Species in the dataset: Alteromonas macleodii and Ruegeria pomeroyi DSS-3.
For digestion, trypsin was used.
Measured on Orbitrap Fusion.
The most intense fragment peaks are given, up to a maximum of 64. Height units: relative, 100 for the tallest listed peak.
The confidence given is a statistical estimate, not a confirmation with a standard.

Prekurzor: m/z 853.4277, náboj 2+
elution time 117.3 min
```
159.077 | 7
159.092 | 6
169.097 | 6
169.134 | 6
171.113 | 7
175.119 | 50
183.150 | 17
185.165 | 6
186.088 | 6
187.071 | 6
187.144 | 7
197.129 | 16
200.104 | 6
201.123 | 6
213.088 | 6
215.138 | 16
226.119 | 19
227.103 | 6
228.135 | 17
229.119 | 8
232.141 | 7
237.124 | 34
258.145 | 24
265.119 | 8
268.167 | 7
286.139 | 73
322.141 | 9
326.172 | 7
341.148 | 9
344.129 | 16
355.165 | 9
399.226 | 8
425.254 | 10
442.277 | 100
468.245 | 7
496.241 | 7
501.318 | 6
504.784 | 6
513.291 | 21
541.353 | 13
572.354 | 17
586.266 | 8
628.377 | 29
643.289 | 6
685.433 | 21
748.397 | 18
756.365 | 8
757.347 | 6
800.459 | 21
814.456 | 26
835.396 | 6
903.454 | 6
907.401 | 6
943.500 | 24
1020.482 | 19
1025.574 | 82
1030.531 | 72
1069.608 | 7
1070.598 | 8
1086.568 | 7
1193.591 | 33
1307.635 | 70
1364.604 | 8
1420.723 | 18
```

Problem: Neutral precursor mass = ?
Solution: By the relation M = (m/z − 1.00728) × 2, M is 1704.841 Da.

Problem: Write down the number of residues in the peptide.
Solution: Peptide length = 15 residues.

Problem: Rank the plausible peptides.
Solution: DGIINYSEWSVPLGR
Confidence in the match: confident, 99%
Competing matches: -

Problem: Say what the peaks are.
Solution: y4 = 442.277; b3 = 286.139; y9 = 1030.531; y11 = 1307.635; y1 = 175.119; y10 = 1193.591; y6 = 628.377; y7 = 814.456; a3 = 258.145; y8 = 943.500; y12 = 1420.723; internal-IN = 228.135; internal-VP = 197.129; y4-NH3 = 425.254; b4 = 399.226; internal-GI = 171.113; y2 = 232.141; b5-NH3 = 496.241; internal-PLG = 268.167; internal-VP-CO = 169.134; Imm-W = 159.092

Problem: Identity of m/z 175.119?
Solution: Assignment for m/z 175.119: y1, i.e. the last residue (R), charge 1+.

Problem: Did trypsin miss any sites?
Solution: None.